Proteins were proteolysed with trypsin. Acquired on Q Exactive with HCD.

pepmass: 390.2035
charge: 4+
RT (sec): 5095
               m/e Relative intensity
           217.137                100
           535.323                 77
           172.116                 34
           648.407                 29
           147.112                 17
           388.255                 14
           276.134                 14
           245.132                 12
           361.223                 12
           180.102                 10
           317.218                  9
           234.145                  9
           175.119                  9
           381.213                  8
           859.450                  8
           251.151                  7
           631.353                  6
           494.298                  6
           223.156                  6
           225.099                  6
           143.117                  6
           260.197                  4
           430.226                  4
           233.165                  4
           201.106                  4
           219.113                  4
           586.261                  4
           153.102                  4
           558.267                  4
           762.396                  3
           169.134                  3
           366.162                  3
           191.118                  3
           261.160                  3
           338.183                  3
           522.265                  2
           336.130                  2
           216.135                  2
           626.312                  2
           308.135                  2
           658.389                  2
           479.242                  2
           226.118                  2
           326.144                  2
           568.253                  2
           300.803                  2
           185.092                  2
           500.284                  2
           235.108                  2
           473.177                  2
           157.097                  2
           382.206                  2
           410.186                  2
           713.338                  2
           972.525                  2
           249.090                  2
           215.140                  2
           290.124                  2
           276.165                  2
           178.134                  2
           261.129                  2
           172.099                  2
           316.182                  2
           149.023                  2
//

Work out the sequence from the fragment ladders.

For the precursor at m/z 390.2035 in charge state 4+, the neutral mass is 1556.785 Da.

For the y series, read from the C-terminus and start from water plus a proton (19.018):
y1 147.112: +128.094 = K
y2 234.145: +87.033 = S
y3 381.213: +147.068 = F
y4 494.298: +113.085 = L/I
y5 631.353: +137.055 = H
y6 762.396: +131.043 = M
y7 859.450: +97.054 = P
y8 972.525: +113.075 = L/I
From the final y ion to the full peptide (MH+): 585.27 = a gap of unknown composition

b series read N-terminus first; origin at a proton (1.007):
b2 261.129: +260.122 = a gap that may be L/I + M(+15.99), or P + Y (this step gives no order)
b? 586.261: +325.132 = a gap of unknown composition

These singly charged ions give only part of the sequence: <gap 260.122><gap 325.132>LPMHLFSK. L is written for L/I.

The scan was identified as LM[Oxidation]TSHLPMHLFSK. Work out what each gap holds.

Gap 260.122 -> LM[Oxidation] (260.119)
Gap 325.132 -> TSH (325.139)
Whole peptide: calculated 1556.784 Da, measured 1556.785.

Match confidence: 0.99
Peak annotations: y1 = 147.112 | y2 = 234.145 | y3 = 381.213 | y7 = 859.450 | y5 = 631.353 | y4 = 494.298 | y7^2 = 430.226 | b5 = 586.261 | a5 = 558.267 | y6 = 762.396 | b5-CH4SO = 522.265 | y2-H2O = 216.135 | b5-H2O = 568.253 | y8 = 972.525 | b2 = 261.129 | y5^2 = 316.182
Probably mixed in: MIFAGIK/2 at m/z 390.23, with b2 = 245.132 | y2 = 260.197 | y3 = 317.218 | y4 = 388.255 | y5 = 535.323 | y6 = 648.407